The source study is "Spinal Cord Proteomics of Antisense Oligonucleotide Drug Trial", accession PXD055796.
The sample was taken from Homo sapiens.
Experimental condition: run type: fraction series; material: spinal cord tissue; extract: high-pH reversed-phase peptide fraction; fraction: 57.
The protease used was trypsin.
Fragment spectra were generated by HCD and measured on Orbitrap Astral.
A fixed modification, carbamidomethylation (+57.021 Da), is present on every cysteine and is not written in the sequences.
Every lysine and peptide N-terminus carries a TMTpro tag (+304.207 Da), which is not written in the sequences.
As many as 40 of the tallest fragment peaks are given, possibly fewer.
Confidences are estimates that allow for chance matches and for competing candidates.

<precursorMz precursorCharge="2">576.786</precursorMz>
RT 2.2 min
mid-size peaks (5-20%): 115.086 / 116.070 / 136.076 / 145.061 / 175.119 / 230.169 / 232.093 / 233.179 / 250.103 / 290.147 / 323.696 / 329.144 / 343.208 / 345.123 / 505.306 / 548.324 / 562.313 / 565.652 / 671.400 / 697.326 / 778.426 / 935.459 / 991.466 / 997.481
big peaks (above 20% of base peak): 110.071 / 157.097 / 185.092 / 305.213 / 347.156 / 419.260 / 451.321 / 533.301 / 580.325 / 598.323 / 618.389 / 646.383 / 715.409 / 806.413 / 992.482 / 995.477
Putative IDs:
1. NNLCPSGS | firm, 99%
Formula: C40[13C]7H78N12[15N]2O17S | Calculated monoisotopic mass: 1151.5566 Da | Matched intensity: 58% | Bond coverage: 5 of 7 | Protein match: CD81 antigen (CD81, P60033) | Organism: Homo sapiens | Cleavage: one end was not made by the enzyme | Order not shown by the fragments: S6-S8
Labelled peaks:
145.061  y2-H2O
157.097  PS-CO internal
185.092  PS internal
232.093  y3-H2O
250.103  y3
305.213  tag ion
329.144  y4-H2O
345.123  CPS internal
347.156  y4
419.260  b1
505.306  a2
533.301  b2
618.389  a3
646.383  b3
806.413  b4